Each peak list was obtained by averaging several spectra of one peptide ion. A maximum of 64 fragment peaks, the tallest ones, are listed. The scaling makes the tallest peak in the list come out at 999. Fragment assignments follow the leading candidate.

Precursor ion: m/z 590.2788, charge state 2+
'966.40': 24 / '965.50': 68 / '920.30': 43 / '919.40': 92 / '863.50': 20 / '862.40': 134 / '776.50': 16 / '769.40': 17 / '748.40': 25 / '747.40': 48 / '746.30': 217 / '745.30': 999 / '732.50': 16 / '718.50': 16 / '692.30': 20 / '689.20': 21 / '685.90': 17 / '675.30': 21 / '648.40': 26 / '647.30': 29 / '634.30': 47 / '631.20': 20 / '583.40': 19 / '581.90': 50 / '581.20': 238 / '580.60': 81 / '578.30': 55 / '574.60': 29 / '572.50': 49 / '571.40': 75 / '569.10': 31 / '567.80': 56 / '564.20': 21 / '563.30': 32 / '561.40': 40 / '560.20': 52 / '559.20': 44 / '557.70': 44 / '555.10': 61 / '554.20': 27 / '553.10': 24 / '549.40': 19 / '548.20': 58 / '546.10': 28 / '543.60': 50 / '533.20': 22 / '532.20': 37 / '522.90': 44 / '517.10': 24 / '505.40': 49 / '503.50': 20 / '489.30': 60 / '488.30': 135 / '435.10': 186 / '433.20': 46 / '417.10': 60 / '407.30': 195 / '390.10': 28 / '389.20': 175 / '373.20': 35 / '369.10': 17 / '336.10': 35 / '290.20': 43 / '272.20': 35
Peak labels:
y4	488.30
y6 +PC[Carbamidomethyl]	745.30
y8 +GY	965.50
b3 +VDG	272.20
b4 +Y	435.10
b5 +P	532.20
b6 +C[Carbamidomethyl]	692.30
b4-H2O	417.10
a4	407.30
precursor-H2O++	581.20
y4 iso1	489.30
y6 iso1	746.30
y8 iso1	966.40
Match: VDGYPC[Carbamidomethyl]PPFK [almost certain]
PTMs: carbamidomethylation on C6; Monoisotopic mass: 1178.5430 Da; Explained intensity: 52%; Cleavages seen: 5 of 9; From protein: Replication factor C subunit 2 (rfc2, Q09843); Protein positions: 116-125; Residues the ladder does not order: V1-D2, P7-K10

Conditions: The sample derives from Schizosaccharomyces pombe. MS2 fragmentation method: CID. Fragments were measured at unit resolution, so match them within 0.5 m/z.